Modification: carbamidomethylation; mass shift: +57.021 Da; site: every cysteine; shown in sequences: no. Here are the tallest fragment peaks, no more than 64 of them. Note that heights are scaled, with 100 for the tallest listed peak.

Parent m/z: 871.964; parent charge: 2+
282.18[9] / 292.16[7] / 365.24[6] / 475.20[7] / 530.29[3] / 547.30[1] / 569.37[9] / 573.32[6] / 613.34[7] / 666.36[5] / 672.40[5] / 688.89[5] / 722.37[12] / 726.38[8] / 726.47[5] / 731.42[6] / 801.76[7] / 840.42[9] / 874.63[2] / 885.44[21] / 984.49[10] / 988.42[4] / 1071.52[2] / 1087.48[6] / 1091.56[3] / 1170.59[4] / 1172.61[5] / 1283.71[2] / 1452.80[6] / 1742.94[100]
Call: KYPAIVSVYGGPHAQR, high
Modifications: none | Molecular formula: C80H123N23O21 | Calculated mass: 1741.9264 Da | Explained intensity: 27% | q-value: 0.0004 | Protein match: Xaa-pro dipeptidyl-peptidase (CCNA_02237, A0A0H3CBJ5) | Position in protein: 513-528 | Species: Caulobacter vibrioides | Measured neutral mass: 1741.913 Da
Peak annotations:
mz,ion
885.44,y8
722.37,y7
984.49,y9
282.18,int(PAI)
726.38,y14^2
292.16,b2
672.40,b6
1170.59,y11
1071.52,y10

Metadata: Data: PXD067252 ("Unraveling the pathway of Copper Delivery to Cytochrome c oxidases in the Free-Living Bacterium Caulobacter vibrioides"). Biological source: Caulobacter vibrioides NA1000. Proteins were cut into peptides with trypsin. The data come from timsTOF Pro.